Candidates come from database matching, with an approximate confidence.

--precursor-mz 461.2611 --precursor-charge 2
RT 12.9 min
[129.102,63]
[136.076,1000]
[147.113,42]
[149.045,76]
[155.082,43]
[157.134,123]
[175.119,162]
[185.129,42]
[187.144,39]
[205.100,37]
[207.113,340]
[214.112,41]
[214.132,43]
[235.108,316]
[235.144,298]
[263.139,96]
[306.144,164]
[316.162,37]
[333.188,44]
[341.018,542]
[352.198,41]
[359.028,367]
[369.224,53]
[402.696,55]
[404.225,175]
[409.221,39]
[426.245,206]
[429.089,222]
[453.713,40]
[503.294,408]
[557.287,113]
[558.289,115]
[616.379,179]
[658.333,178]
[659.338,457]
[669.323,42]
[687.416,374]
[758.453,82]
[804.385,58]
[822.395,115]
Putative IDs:
- YAAIVATGR (prob. 0.99)
Modifications: none; Calculated monoisotopic mass: 920.5080 Da; Mass error: -0.3 ppm; Neutral mass: 920.508 Da; Stretches of unproven order: T7-G8
Fragment ions: 175.119 -> y1+ +R; 333.188 -> y3+ +TG; 404.225 -> y4+ +A; 503.294 -> y5+ +V; 616.379 -> y6+ +I; 687.416 -> y7+ +A; 758.453 -> y8+ +A; 235.108 -> b2+ +YA; 306.144 -> b3+ +A; 214.132 -> y2-H2O+; 316.162 -> y3-NH3+; 207.113 -> a2+; 157.134 -> internal AI-CO; 185.129 -> internal AI; 136.076 -> Imm-Y
Looks chimeric with: VYTMGPPR, charge 2, m/z 460.74; its peaks: 263.139 -> b2+; 369.224 -> y3+; 426.245 -> y4+; 557.287 -> y5+; 658.333 -> y6+

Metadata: For digestion, trypsin was used. Instrument: Q Exactive HF; fragmentation: HCD.